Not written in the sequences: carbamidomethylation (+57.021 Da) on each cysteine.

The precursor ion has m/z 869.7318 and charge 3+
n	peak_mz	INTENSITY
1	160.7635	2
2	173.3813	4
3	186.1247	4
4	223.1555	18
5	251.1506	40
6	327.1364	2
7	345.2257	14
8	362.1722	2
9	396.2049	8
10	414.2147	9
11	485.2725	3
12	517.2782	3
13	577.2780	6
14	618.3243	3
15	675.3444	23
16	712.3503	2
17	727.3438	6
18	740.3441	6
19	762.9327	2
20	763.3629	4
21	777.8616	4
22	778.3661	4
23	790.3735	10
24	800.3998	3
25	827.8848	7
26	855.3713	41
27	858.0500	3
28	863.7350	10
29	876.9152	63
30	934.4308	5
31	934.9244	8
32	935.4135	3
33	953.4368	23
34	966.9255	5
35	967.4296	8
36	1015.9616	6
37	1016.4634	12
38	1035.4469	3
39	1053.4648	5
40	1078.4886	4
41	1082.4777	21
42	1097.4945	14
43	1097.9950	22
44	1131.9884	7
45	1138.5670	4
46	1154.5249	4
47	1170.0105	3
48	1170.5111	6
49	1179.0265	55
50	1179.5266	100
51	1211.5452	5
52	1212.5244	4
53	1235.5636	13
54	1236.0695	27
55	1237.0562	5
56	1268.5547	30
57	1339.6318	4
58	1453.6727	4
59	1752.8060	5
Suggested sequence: HLYYYDPTTGKWQ[Deamidated]YDGTGDLGR
Match confidence: 99%
Modified residues: deamidation on Q13; Molecular formula: C119H163N29O38; Calculated monoisotopic mass: 2606.1714 Da; Precursor error: +0.8 ppm; Backbone bonds with an ion: 17 of 21; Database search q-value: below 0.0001; Organism: Ferrimicrobium acidiphilum; Observed mass: 2606.174 Da; Residues the ladder does not order: P7-T8, G18-D19, L20-R22
Explained peaks:
  1179.5266 b20-H2O 2+
  876.9152 y16 2+
  1179.0265 y20 2+
  855.3713 b6
  251.1506 b2
  1268.5547 y11
  1236.0695 y21 2+ iso1
  953.4368 y9
  675.3444 y7
  1097.9950 y19 2+ iso1
  1082.4777 y10
  223.1555 a2
  1097.4945 y19 2+
  345.2257 y3
  1235.5636 y21 2+
  1016.4634 y18 2+ iso1
  863.7350 p-H2O 3+
  790.3735 y8
  414.2147 b3
  967.4296 b15 2+ iso1
  396.2049 b3-H2O
  934.9244 y17 2+ iso1
  1131.9884 b19 2+
  827.8848 b13 2+
  740.3441 b5
  1015.9616 y18 2+
  1170.5111 y20-NH3 2+
  727.3438 y13 2+
  577.2780 b4
  934.4308 y17 2+
  966.9255 b15 2+
  1053.4648 b8
  1752.8060 y16
  1211.5452 b10
  778.3661 y14 2+ iso1
  763.3629 b12 2+
  1154.5249 b9
  1453.6727 y13
  186.1247 int. GK
  777.8616 y14 2+
  1339.6318 b11
  1170.0105 y20-H2O 2+
  517.2782 y5
  485.2725 int. PTTGK
  618.3243 y6
  712.3503 a5
  327.1364 int. YY

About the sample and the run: The sample analysed here came from Ferrimicrobium acidiphilum DSM 19497. The sample: strain: DSM 19497; material: cells. The peptides result from digestion with trypsin. Fragmentation was carried out by HCD, with Orbitrap Fusion as the instrument.